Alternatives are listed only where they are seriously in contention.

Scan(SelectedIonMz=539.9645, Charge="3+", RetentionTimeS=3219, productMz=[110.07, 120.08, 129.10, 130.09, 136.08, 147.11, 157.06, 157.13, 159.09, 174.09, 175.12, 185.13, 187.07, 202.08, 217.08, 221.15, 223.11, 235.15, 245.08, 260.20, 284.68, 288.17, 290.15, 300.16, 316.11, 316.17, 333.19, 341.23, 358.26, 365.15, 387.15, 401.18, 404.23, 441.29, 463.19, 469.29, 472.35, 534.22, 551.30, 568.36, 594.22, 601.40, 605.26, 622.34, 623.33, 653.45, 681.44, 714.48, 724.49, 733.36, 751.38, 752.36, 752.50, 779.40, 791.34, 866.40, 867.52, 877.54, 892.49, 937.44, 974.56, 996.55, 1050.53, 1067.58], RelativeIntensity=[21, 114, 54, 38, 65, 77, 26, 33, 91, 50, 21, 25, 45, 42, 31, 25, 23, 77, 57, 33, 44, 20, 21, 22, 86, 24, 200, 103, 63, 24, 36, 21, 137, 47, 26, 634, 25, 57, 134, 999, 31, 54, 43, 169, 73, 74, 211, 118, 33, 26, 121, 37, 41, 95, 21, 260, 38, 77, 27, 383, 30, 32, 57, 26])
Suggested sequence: RLAQVLADEAFAWK
Chance of being right: 0.99
Theoretical neutral mass: 1616.8675 Da
Precursor mass error: +2.6 ppm
Taxon: Homo sapiens
Observed mass: 1616.872 Da
Identified fragments: 120.08 [F immonium] | 129.10 [y1-18] | 130.09 [y1-17] | 147.11 [y1] | 157.13 [internal LA-28] | 159.09 [W immonium] | 185.13 [internal LA] | 187.07 [internal AD] | 217.08 [internal DE-28] | 235.15 [b4(2+)] | 245.08 [internal DE] | 284.68 [b5(2+)] | 290.15 [internal AFA] | 300.16 [internal LAD] | 316.11 [internal ADE] | 316.17 [y2-17] | 333.19 [y2] | 341.23 [b3] | 387.15 [internal ADEA] | 404.23 [y3] | 441.29 [a4] | 463.19 [internal DEAF] | 469.29 [b4] | 551.30 [y4] | 568.36 [b5] | 622.34 [y5] | 653.45 [a6] | 681.44 [b6] | 733.36 [y6-18] | 751.38 [y6] | 866.40 [y7] | 937.44 [y8] | 996.55 [b9] | 1050.53 [y9] | 1067.58 [b10]

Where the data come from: Biological source: Homo sapiens. Fragmentation = HCD.